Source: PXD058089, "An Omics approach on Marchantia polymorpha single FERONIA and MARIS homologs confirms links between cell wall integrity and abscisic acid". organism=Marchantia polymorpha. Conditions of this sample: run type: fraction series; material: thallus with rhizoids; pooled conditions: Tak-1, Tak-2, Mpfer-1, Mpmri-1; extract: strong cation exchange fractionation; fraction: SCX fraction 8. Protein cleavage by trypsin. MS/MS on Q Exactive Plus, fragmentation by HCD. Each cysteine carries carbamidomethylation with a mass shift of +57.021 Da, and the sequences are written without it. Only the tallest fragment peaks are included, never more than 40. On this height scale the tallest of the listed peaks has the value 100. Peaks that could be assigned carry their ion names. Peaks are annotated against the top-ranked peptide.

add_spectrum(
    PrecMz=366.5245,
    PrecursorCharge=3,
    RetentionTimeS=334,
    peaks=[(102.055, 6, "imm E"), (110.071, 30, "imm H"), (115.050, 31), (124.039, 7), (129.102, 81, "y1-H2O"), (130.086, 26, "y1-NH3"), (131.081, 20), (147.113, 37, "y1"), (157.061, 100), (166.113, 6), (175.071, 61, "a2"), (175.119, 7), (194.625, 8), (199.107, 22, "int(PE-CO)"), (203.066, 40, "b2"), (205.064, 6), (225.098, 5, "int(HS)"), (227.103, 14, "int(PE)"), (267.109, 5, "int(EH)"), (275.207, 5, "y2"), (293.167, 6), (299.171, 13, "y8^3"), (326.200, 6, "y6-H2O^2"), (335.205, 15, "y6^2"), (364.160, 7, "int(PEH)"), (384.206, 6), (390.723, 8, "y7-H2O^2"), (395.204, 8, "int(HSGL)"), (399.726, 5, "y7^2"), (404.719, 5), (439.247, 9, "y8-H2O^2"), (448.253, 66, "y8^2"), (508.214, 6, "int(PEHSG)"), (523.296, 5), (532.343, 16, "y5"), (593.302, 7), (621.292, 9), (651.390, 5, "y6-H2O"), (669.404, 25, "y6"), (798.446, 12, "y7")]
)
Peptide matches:
- SDPEHSGLKK (prob. 99%)
Molecular formula: C46H76N14O17 | Calculated monoisotopic mass: 1096.5513 Da | Share of listed intensity explained: 70% | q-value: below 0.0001 | Residues the ladder does not order: S1-D2, S6-L8